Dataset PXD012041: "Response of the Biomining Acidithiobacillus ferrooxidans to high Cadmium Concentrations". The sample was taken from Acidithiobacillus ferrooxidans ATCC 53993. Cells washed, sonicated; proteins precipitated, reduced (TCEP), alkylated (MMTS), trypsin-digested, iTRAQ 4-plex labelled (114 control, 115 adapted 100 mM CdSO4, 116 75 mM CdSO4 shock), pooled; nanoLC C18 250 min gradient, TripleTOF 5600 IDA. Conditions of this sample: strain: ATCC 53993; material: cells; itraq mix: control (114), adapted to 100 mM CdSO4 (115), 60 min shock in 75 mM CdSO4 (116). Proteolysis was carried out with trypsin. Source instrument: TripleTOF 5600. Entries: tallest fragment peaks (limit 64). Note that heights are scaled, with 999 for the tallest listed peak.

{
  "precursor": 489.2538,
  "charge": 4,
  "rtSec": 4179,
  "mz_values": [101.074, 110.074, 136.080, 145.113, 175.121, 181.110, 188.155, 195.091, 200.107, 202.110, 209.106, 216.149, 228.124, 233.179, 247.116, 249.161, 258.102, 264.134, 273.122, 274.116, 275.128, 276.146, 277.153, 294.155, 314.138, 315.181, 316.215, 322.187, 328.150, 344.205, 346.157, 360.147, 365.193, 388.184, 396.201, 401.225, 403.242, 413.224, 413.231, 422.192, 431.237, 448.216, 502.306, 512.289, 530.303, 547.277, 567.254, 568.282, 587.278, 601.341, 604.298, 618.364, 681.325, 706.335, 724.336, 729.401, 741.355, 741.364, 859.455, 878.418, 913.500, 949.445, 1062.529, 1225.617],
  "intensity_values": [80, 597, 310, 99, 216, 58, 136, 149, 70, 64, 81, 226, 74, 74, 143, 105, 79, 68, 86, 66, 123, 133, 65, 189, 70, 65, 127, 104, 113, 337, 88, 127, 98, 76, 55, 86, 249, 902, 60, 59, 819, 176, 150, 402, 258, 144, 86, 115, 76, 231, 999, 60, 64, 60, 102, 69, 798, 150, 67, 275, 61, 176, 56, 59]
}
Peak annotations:
110.074	H immonium
175.121	y1
188.155	a1
216.149	b1
249.161	internal YL-CO
273.122	y2-NH3
277.153	internal YL
294.155	internal HGV
316.215	a2
322.187	internal LAH
344.205	b2
360.147	y3-NH3
365.193	internal HGVA
403.242	a3
413.224	b3-H2O
431.237	b3
448.216	y4
512.289	b4-H2O
530.303	b4
547.277	y5
587.278	y6-NH3
601.341	b5
604.298	y6
724.336	y7-NH3
729.401	b6
741.364	y7
878.418	y8
949.445	y9
1062.529	y10
1225.617	y11
Putative IDs:
- [iTRAQ4plex]-AQSVAQYLAHHGVASDR: almost certain
Molecular formula: C81[13C]3H132N27[15N]O26
Precursor mass error: -4.0 ppm
Bond coverage: 14 of 16
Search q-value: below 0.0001
Precursor neutral mass: 1952.986 Da
Residues the ladder does not order: A14-D16